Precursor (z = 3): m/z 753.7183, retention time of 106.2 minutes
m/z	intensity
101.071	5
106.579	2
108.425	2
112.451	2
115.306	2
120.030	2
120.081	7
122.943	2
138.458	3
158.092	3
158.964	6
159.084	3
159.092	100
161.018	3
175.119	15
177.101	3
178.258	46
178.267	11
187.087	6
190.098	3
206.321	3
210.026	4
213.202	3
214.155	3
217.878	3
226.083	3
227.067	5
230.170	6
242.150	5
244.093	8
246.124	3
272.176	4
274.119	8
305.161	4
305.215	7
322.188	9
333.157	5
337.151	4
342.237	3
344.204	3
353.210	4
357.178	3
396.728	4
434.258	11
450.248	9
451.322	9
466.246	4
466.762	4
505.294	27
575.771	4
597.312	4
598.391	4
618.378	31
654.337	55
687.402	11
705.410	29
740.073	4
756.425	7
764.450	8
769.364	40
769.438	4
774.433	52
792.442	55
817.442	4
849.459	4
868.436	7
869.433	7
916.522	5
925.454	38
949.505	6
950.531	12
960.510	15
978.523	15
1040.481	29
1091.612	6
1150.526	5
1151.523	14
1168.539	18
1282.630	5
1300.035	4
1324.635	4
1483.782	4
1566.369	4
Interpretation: [TMTpro]-EALSSWLQDGVDGFQFR (prob. 0.99)
Mass error: +1.7 ppm | Intensity explained: 76% | Bond coverage: 16 of 16 | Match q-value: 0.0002
What each peak is:
imm(Q) 101.071
imm(F) 120.081
y_1-NH3 158.092
imm(W) 159.092
y_1 175.119
internal LQ-CO 214.155
internal LQ 242.150
internal QD 244.093
internal SW-CO 246.124
internal SW 274.119
y_2-NH3 305.161
whole tag 305.215
y_2 322.188
internal GFQ 333.157
internal LQD 357.178
b_1 434.258
y_3 450.248
b_2 505.294
y_10-H2O^2 575.771
y_4 597.312
b_3 618.378
y_5 654.337
b_4-H2O 687.402
b_4 705.410
a_5 764.450
y_6 769.364
b_5-H2O 774.433
b_5 792.442
y_7 868.436
y_7 13C 869.433
y_8 925.454
a_6 950.531
b_6-H2O 960.510
b_6 978.523
y_9 1040.481
b_7 1091.612
y_10-H2O 1150.526
y_10-NH3 1151.523
y_10 1168.539

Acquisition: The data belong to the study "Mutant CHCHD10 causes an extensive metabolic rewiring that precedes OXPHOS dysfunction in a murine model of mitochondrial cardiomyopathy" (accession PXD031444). This sample is of Mus musculus origin. Sample details: material: heart. The digestion used trypsin. Instrument = Orbitrap Fusion Lumos; fragmentation = HCD.